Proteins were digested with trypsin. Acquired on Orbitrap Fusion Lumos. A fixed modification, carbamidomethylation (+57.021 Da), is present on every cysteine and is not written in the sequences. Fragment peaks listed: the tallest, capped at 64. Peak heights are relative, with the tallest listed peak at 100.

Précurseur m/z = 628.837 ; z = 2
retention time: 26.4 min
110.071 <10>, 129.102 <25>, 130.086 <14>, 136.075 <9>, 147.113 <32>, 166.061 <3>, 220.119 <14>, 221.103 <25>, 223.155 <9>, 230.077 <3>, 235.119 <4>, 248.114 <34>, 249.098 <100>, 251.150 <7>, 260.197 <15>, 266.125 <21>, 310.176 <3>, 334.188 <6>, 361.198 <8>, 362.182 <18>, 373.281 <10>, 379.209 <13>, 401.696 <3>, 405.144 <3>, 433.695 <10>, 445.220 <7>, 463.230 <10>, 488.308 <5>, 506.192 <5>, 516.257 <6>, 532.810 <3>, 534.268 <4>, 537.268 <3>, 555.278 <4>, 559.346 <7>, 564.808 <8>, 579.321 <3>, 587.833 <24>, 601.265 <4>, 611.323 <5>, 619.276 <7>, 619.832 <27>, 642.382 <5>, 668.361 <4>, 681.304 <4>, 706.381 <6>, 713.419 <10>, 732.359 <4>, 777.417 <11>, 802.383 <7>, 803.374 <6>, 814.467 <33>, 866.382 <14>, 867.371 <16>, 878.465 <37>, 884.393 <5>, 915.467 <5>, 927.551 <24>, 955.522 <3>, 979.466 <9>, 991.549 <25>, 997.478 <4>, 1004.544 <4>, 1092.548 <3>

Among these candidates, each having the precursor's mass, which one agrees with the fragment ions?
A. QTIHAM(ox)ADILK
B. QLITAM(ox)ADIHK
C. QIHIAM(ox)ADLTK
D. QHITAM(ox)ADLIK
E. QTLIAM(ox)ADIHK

QHITAM(ox)ADLIK, option D. Matching b and y ions: 10 for A, 2 for B, 4 for C, 14 for D and 2 for E.

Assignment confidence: very high, 99%
Explained peaks: 147.113 is y1; 260.197 is y2; 373.281 is y3; 488.308 is y4; 559.346 is y5; 706.381 is y6; 777.417 is y7; 878.465 is y8; 991.549 is y9; 564.808 is y10(2+); 266.125 is b2; 379.209 is b3; 884.393 is b8; 997.478 is b9; 129.102 is y1-H2O; 130.086 is y1-NH3; 642.382 is y6-CH4SO; 713.419 is y7-CH4SO; 814.467 is y8-CH4SO; 927.551 is y9-CH4SO; 532.810 is y10-CH4SO(2+); 248.114 is b2-H2O; 249.098 is b2-NH3; 361.198 is b3-H2O; 362.182 is b3-NH3; 463.230 is b4-NH3; 534.268 is b5-NH3; 681.304 is b6-NH3; 866.382 is b8-H2O; 867.371 is b8-NH3; 433.695 is b8-H2O(2+); 979.466 is b9-H2O; 1092.548 is b10-H2O; 619.832 is precursor-H2O(2+); 223.155 is int HI-CO; 251.150 is int HI; 405.144 is int AM(ox)AD; 110.071 is immonium H